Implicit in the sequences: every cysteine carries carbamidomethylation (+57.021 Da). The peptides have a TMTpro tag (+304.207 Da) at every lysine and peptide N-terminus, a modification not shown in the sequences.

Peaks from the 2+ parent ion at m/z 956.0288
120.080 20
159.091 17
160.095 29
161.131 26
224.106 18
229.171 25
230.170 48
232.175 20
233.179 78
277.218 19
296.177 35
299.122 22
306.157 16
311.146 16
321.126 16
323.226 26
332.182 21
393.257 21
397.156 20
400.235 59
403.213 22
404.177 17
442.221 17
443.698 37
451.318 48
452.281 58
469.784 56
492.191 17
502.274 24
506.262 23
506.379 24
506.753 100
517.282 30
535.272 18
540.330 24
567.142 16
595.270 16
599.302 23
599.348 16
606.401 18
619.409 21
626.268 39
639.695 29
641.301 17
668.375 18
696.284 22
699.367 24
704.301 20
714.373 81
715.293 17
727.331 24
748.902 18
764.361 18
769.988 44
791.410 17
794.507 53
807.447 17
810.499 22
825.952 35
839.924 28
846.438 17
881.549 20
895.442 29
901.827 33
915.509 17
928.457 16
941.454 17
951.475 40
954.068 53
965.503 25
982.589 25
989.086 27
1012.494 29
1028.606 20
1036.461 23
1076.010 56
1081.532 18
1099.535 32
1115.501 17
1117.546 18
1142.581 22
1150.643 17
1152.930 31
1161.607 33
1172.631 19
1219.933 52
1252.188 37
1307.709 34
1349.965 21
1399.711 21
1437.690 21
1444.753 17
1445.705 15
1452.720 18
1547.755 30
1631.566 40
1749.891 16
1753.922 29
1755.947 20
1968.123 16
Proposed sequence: FFDTNTSVLMK
How sure: highly likely, 90%
Alternatives: none found
Modifications: only the fixed ones; Molecular formula: C75[13C]14H141N15[15N]4O24S; Intensity explained: 14%; Bond coverage: 7 of 10; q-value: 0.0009; Protein: Cytoskeleton-associated protein 5 (CKAP5, Q14008); Position in protein: 1253-1263; Taxon: Homo sapiens
Fragment ions: 120.080 = F immonium; 451.318 = y1; 452.281 = b1; 599.348 = b2; 714.373 = b3; 794.507 = y4; 881.549 = y5; 982.589 = y6; 1012.494 = b6-H2O; 1099.535 = b7-H2O; 1117.546 = b7

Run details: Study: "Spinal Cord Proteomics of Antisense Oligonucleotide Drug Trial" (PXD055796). Organism of origin: Homo sapiens. Conditions of this sample: run type: fraction series; material: spinal cord tissue; extract: high-pH reversed-phase peptide fraction; fraction: 25. The proteins had been digested by trypsin. The measurements used Orbitrap Astral as the mass spectrometer and HCD for fragmentation.